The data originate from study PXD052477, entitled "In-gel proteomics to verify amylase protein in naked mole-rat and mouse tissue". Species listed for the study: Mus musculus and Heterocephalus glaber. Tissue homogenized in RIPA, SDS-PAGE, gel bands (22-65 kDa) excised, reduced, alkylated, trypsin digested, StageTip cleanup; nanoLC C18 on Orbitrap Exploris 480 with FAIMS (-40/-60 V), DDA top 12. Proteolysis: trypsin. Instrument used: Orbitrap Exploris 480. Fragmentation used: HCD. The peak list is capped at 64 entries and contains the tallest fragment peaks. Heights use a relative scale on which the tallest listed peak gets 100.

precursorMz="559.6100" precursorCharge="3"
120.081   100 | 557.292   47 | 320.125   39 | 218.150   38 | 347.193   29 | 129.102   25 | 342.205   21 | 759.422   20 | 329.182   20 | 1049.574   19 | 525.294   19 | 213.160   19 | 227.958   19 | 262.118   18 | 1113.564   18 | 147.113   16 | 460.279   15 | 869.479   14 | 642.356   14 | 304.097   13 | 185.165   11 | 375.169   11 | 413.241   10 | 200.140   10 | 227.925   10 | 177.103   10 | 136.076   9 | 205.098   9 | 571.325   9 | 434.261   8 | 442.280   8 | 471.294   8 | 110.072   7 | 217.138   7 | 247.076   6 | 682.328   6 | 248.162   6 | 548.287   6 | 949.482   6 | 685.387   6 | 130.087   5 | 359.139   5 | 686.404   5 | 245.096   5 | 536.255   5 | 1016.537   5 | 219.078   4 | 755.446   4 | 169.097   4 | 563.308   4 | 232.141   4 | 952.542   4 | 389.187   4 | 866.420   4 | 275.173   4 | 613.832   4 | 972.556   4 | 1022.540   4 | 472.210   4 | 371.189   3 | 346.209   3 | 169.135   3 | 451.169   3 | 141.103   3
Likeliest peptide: FGDMIPM[Oxidation]NLAHSVTK
Est. probability: 99%
Runners-up: none
Formula: C73H117N19O22S2; Calculated monoisotopic mass: 1675.8062 Da; Error: +1.2 ppm; Backbone bonds with an ion: 12 of 14; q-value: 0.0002; Observed mass: 1675.808 Da; Order not fixed by the main ion series: F1-G2, S12-V13
Fragment annotation: {"110.07": "imm H", "120.08": "imm F", "129.10": "y1-H2O", "130.09": "y1-NH3", "147.11": "y1", "177.10": "a2", "205.10": "b2", "219.08": "int DM-CO", "245.10": "int PM[Oxidation]", "247.08": "int DM", "248.16": "y2", "304.10": "int GDM", "320.13": "b3", "359.14": "int PM[Oxidation]N", "375.17": "int M[Oxidation]NL", "434.26": "y4", "451.17": "b4", "525.29": "y10-CH4SO++", "548.29": "y10-H2O++", "557.29": "y10++", "571.33": "y5", "613.83": "y11++", "642.36": "y6", "755.45": "y7", "869.48": "y8", "1016.54": "y9", "1049.57": "y10-CH4SO", "1113.56": "y10"}